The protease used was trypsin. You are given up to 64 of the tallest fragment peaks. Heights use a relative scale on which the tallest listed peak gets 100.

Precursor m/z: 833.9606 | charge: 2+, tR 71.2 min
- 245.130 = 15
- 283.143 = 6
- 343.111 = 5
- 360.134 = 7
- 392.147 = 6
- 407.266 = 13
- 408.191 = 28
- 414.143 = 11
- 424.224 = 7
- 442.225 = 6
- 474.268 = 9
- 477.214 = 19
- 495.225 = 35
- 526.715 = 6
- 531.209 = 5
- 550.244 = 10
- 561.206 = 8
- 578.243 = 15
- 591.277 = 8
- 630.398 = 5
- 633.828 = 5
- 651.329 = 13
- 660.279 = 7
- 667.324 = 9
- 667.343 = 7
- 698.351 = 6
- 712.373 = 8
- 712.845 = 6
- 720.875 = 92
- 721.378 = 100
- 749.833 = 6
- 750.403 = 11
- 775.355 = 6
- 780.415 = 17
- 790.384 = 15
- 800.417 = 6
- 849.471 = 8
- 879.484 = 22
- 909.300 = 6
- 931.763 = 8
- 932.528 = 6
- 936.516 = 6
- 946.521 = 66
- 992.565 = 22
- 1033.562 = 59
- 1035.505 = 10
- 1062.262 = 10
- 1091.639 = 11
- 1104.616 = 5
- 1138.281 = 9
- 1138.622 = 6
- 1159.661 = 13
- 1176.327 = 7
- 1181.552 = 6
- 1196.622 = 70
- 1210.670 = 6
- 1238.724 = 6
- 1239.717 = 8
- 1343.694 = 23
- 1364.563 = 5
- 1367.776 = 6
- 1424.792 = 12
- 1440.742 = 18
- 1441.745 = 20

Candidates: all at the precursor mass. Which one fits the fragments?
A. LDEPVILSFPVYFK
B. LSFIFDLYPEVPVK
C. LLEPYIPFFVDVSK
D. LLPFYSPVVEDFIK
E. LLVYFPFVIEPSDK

LLPFYSPVVEDFIK (D).

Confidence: very high, 99%
Peak assignments:
721.378,y12^2+ M+1
720.875,y12^2+
1196.622,y10
946.521,y8
1033.562,y9
495.225,int PFYS
408.191,int PFY
1343.694,y11
1441.745,y12 M+1
1440.742,y12
407.266,y3
651.329,y5
750.403,y6
849.471,y7
392.147,int EDF